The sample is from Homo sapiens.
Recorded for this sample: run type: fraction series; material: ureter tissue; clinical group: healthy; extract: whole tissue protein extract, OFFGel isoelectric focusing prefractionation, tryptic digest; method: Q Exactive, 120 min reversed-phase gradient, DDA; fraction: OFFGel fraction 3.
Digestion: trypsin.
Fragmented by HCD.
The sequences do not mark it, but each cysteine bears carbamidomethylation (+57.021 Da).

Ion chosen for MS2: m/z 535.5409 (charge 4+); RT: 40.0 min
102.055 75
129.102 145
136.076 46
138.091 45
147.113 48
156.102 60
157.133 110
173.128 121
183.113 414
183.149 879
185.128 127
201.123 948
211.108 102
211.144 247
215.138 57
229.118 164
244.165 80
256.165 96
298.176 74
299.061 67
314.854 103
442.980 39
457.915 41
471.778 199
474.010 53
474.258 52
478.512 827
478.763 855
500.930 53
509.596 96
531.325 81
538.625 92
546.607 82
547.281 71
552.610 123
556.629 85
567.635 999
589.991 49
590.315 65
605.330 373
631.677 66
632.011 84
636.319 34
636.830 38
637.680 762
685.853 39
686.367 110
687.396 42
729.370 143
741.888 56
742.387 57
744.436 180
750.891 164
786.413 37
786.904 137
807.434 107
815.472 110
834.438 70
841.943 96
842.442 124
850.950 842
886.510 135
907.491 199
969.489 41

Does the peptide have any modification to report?
No, there is none to report.

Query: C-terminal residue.
Lysine [K].

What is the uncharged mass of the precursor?
2138.134 Da, obtained as 4 × (m/z − 1.00728).

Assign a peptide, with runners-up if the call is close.
EVPISLEVSQDRRAEVSPK, probability 0.99

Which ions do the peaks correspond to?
{"y15^3": 567.635, "a2": 201.123, "internal PI-28": 183.149, "y17^4 isotope": 478.763, "y15^2": 850.950, "y17^4": 478.512, "y17^3": 637.680, "y16^3": 605.330, "internal PI": 211.144, "y16^2": 907.491, "y8^2": 471.778, "b2": 229.118, "y13^2": 750.891, "y1-18": 129.102, "y15-17^2": 842.442, "y12^2": 686.367, "y14^2": 807.434, "y8^3": 314.854, "b2-18": 211.108, "y15-18^2": 841.943, "y14^3": 538.625, "y2": 244.165, "a1": 102.055, "a3": 298.176, "y13-18^2 isotope": 742.387, "y13-18^2": 741.888, "y13^3": 500.930, "y1": 147.113, "y12^3": 457.915, "y11^2": 636.830}